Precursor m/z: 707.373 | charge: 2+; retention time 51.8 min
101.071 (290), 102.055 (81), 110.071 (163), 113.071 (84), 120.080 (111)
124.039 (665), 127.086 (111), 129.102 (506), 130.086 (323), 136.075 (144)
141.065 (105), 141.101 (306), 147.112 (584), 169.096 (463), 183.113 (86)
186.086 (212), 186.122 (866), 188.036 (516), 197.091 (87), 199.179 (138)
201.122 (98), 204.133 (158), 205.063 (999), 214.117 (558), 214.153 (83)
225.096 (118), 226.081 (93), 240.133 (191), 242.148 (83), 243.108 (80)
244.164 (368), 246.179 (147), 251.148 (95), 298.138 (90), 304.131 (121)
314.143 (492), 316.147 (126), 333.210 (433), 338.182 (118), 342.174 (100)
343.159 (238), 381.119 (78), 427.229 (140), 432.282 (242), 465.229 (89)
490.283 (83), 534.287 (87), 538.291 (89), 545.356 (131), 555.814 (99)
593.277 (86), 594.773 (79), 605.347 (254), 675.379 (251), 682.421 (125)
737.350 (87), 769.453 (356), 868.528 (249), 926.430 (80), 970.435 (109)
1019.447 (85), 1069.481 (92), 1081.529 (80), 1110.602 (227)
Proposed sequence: GM(ox)VNQVSHLVSVK, 0.90
Monoisotopic mass: 1412.7446 Da | Matched intensity: 42% | Bond coverage: 9 of 12 | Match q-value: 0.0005 | Neutral mass: 1412.731 Da | Order not shown by the fragments: G1-M2, N4-Q5, H8-L9
Fragment assignments: 147.112 = y1, 246.179 = y2, 333.210 = y3, 432.282 = y4, 682.421 = y6, 769.453 = y7, 868.528 = y8, 555.814 = y10^2+, 605.347 = y11^2+, 205.063 = b2, 304.131 = b3, 1081.529 = b10, 129.102 = y1-H2O, 130.086 = y1-NH3, 490.283 = y9-NH3^2+, 141.065 = b2-CH4SO, 240.133 = b3-CH4SO, 675.379 = precursor-CH4SO^2+, 338.182 = int(SHL), 342.174 = int(VNQ), 101.071 = imm(Q), 110.071 = imm(H)

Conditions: Protein digestion was performed with trypsin. The fragmentation method was HCD, and the measurements were made on Q Exactive.